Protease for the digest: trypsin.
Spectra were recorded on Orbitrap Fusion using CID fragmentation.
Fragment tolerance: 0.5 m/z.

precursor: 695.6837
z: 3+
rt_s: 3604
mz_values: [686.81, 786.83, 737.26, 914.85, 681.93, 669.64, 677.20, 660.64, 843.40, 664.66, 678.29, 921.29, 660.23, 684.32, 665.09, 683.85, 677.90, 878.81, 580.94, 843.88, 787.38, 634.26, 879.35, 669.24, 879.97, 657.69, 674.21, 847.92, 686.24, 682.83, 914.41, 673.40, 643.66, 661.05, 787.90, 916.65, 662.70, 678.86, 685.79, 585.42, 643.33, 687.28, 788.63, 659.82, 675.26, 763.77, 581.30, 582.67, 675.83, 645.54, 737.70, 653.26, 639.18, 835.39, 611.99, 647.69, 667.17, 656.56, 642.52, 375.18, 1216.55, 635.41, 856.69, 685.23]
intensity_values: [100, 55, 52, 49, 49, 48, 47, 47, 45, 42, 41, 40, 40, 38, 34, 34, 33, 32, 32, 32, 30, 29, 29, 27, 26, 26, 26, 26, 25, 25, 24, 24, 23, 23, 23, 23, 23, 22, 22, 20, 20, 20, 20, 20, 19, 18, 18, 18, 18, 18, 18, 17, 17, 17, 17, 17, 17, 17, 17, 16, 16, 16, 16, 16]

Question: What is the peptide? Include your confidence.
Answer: AGEAAIVYEHGADIEALMPK
P(correct): 99%

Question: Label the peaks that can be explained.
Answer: 786.83: y14²⁺; 737.26: y13²⁺; 914.85: y17²⁺; 843.40: y15²⁺; 921.29: b18²⁺; 878.81: y16²⁺; 916.65: y8; 585.42: b12²⁺; 763.77: b15²⁺; 653.26: y18³⁺; 375.18: y3

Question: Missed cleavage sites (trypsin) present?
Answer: No missed cleavages.

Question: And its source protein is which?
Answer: Nuclear pore complex protein NUP98A (NUP98A, Q8RY25), residues 863 to 882; number of other genes with the same peptide: 2.